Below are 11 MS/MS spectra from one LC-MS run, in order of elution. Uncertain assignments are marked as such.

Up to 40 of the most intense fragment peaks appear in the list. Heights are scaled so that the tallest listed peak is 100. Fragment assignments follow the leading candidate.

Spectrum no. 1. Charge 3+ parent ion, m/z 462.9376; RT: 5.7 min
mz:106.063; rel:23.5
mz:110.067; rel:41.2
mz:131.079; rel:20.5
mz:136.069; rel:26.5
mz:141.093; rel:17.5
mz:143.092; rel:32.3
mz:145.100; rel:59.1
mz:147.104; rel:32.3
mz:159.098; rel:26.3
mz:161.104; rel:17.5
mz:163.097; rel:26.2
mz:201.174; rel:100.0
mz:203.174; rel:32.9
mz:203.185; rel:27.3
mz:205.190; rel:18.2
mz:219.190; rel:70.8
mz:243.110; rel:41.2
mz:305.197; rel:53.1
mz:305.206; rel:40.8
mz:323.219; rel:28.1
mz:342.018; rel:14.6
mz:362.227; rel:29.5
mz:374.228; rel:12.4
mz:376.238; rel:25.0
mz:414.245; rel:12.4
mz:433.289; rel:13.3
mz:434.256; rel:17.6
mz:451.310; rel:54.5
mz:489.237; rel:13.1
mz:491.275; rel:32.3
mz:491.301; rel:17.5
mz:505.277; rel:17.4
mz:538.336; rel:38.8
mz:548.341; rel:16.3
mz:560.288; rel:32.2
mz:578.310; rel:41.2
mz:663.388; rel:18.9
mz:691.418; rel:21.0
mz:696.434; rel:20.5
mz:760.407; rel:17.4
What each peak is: [(451.310, "y1 +K(+304.21)"), (305.197, "y3²⁺ +AS"), (362.227, "b1 +(+304.21)-G"), (491.275, "b2 +E"), (578.310, "b3 +S"), (560.288, "b3-H2O"), (760.407, "b5-H2O")]
Shortlist:
1) (+304.21)-GESLSASK(+304.21)	40%
2) anything else	60%

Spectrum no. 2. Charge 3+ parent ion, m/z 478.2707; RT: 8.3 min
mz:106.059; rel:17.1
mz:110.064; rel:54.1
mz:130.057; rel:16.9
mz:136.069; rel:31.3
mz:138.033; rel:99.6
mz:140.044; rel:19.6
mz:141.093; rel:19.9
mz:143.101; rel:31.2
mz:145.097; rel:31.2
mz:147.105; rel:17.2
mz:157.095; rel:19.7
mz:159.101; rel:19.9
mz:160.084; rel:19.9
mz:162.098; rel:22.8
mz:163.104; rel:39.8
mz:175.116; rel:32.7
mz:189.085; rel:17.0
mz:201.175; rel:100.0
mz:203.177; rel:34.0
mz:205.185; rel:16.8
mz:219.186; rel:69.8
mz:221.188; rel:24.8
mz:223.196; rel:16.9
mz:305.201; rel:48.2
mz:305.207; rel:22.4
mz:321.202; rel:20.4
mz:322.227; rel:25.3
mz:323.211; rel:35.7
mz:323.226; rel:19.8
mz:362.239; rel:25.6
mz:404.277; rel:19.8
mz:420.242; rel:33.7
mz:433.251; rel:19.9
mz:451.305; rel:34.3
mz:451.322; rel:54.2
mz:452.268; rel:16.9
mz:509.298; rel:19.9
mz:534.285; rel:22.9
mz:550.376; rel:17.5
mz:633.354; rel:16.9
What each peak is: none made
Shortlist: not identified

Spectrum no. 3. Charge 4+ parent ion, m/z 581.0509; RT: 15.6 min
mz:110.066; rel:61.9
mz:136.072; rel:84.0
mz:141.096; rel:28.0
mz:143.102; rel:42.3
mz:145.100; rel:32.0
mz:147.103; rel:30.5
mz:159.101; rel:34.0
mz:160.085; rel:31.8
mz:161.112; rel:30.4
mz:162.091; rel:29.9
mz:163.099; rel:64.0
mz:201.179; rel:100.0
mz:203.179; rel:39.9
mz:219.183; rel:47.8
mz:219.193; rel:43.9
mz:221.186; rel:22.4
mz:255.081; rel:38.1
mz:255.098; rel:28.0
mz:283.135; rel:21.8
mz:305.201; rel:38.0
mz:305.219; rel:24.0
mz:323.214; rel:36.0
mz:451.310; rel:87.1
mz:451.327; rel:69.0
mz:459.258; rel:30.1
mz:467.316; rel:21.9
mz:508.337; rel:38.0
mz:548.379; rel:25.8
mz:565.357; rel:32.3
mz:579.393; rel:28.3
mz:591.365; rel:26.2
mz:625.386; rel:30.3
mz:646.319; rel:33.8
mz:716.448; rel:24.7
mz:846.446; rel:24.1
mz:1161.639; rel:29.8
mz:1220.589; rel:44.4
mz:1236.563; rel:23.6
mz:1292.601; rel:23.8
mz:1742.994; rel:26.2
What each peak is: none made
Shortlist: unidentified

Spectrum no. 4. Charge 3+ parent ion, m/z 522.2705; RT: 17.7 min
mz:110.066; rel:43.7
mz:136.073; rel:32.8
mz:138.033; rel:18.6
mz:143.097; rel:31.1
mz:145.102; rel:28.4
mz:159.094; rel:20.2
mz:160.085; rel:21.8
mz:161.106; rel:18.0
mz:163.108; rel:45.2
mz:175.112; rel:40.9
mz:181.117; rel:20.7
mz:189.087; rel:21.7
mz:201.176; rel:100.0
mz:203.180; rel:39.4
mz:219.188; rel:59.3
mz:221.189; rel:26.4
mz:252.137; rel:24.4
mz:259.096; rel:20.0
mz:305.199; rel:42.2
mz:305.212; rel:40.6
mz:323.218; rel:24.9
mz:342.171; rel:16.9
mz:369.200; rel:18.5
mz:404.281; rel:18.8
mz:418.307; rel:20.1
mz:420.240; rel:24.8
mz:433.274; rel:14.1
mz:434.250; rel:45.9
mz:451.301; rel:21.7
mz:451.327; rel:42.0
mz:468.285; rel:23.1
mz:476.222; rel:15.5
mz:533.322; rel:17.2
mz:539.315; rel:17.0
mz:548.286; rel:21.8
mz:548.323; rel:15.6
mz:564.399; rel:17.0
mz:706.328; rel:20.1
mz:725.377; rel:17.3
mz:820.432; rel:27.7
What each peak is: none made
Shortlist: no peptide assigned

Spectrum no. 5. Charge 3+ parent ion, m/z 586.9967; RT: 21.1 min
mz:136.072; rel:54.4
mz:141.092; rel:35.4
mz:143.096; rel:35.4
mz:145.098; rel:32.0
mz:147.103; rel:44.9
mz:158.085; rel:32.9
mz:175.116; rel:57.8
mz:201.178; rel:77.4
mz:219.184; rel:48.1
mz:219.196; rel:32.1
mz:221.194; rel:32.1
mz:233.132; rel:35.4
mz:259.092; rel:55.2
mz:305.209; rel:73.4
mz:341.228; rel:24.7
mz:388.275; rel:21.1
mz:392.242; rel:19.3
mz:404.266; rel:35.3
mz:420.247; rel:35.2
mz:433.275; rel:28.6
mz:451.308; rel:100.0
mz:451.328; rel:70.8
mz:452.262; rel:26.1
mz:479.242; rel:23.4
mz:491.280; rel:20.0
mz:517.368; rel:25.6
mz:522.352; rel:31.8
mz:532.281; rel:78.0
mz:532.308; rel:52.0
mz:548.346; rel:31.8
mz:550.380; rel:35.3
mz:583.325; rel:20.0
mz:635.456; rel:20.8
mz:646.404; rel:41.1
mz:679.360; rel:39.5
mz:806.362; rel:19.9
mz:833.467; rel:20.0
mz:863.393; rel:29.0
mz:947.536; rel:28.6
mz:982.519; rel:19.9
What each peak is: none made
Shortlist: none found

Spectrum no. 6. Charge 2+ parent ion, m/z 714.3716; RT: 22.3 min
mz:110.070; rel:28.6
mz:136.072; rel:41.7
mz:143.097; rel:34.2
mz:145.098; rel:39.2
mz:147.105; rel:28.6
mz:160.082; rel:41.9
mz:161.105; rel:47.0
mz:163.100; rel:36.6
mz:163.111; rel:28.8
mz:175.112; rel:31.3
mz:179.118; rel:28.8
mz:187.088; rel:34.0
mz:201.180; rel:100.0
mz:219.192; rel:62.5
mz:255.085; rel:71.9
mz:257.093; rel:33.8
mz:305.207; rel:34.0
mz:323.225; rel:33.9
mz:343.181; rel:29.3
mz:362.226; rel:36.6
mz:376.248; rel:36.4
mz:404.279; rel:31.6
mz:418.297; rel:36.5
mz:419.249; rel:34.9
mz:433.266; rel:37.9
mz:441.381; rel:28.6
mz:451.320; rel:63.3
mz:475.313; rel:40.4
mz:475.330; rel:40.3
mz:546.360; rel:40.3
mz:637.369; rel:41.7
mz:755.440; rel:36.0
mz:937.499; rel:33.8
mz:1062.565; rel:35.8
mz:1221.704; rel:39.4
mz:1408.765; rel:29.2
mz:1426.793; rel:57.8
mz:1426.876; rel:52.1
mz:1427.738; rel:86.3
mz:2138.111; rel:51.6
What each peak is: none made
Shortlist: none found

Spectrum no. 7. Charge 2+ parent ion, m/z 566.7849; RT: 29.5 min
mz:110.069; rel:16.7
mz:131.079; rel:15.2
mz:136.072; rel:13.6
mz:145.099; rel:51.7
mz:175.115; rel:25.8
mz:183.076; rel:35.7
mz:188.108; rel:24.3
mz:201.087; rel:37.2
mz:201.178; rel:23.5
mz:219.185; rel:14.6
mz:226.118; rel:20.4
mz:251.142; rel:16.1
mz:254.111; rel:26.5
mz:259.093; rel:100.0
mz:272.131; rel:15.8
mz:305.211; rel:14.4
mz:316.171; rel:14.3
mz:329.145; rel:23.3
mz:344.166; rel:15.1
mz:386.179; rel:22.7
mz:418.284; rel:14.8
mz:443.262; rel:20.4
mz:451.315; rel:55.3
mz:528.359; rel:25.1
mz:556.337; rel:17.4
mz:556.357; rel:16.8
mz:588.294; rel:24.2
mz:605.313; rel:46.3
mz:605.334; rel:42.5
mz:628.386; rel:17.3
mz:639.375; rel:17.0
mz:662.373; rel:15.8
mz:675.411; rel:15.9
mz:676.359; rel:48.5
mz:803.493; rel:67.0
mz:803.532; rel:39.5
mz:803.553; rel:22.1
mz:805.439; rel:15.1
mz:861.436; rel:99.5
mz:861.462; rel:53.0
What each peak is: [(605.313, "y4"), (676.359, "y5 +A"), (861.436, "y8 +GGA"), (201.087, "b2 +(+42.01)-AS"), (329.145, "b4 +AG"), (588.294, "y4-NH3"), (183.076, "b2-H2O"), (254.111, "b3-H2O")]
Shortlist:
1) (+42.01)-ASAGGAAPFWR	90%
Elemental formula: C52H73N15O14
Calculated mass: 1131.5461 Da

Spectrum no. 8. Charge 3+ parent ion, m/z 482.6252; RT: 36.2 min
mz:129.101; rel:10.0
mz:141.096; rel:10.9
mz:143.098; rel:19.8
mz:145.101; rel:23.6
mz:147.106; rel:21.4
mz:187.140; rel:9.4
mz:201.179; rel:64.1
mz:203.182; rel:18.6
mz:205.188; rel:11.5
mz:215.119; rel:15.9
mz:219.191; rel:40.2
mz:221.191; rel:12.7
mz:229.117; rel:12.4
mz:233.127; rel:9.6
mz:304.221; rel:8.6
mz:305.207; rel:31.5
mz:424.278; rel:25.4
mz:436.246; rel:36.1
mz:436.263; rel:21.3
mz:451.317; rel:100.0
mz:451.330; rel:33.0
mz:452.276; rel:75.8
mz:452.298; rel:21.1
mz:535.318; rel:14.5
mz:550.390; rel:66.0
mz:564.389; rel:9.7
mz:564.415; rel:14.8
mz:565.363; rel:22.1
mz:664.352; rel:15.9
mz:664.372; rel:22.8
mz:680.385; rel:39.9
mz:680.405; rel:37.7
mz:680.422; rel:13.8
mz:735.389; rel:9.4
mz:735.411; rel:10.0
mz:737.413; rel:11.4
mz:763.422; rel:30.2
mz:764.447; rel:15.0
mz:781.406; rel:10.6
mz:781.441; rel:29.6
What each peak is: [(451.317, "y1 +K(+304.21)"), (436.246, "b1 +(+304.21)-M"), (535.318, "b2 +V"), (664.372, "b3 +E"), (735.411, "b4 +A")]
Shortlist:
1) (+304.21)-MVEAFLK(+304.21)	75%
2) anything else	25%

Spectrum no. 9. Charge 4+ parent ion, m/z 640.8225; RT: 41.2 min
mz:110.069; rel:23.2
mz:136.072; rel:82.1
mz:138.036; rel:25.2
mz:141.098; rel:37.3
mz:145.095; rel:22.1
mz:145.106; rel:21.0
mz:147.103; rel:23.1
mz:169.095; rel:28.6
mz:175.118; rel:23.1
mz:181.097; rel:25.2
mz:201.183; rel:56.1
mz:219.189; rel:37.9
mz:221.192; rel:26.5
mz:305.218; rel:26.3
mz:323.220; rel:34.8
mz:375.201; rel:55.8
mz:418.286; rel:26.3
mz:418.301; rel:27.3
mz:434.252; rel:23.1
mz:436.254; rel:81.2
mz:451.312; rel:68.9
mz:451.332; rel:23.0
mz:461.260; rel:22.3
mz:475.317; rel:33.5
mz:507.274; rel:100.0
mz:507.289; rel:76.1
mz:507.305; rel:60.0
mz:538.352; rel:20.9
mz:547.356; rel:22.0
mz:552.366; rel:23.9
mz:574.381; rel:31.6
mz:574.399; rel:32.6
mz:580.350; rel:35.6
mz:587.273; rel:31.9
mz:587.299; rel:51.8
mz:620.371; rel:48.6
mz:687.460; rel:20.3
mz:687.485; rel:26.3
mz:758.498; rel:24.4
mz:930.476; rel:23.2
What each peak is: none made
Shortlist: no reliable match

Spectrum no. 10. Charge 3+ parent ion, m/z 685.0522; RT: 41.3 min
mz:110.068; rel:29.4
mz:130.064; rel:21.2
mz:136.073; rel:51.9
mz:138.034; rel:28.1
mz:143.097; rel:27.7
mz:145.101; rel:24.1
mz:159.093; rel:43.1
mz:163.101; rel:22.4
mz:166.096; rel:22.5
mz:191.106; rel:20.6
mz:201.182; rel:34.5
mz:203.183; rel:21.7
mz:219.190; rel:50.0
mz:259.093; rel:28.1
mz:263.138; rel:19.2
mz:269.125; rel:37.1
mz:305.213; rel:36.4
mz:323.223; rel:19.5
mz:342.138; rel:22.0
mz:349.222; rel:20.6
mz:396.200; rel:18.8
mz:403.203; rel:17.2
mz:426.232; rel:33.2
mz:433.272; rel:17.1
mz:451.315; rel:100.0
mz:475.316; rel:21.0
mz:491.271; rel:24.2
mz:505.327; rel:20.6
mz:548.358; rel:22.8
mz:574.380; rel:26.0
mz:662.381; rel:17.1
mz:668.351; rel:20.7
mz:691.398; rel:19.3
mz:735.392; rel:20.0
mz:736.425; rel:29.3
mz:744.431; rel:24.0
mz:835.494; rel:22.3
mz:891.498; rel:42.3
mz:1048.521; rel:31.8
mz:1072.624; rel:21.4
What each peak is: [(451.315, "y1 +K(+304.21)"), (668.351, "y10²⁺"), (475.316, "b2 +(+304.21)-GI"), (662.381, "y3-NH3"), (305.213, "intact tag")]
Shortlist:
1) (+304.21)-GIDQTQGLADANNK(+304.21)	25%
2) anything else	75%

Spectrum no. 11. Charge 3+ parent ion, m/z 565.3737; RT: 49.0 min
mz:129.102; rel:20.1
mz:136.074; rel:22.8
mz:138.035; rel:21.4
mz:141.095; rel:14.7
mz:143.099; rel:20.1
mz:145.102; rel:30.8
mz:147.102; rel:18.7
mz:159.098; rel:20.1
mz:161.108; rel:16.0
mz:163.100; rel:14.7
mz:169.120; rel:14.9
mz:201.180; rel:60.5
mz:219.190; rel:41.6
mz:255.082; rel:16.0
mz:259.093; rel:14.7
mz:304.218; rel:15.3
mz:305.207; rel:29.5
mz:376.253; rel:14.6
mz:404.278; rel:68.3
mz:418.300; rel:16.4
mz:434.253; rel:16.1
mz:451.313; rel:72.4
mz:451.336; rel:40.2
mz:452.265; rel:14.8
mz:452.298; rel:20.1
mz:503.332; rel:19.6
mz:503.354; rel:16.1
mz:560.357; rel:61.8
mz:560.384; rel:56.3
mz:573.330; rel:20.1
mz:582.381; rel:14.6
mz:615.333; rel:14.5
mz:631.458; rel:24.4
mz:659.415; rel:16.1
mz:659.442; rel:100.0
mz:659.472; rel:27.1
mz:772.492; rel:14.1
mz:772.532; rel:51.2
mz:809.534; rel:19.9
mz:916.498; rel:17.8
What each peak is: [(451.313, "y1 +K(+304.21)"), (404.278, "b1 +(+304.21)-V"), (503.354, "b2 +V"), (659.442, "b4 +GV"), (772.532, "b5 +L")]
Shortlist:
1) (+304.21)-VVGVLLGSTLK(+304.21)	65%
2) anything else	35%

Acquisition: Sample: Arachis hypogaea. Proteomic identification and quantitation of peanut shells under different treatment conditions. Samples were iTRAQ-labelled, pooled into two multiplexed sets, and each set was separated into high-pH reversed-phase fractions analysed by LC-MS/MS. Recorded for this sample: run type: fraction series; material: shell; extract: high-pH reversed-phase peptide fraction; itraq channels: mixed treatment conditions. Proteolysis was carried out with trypsin. Mass spectrometer used: TripleTOF 5600.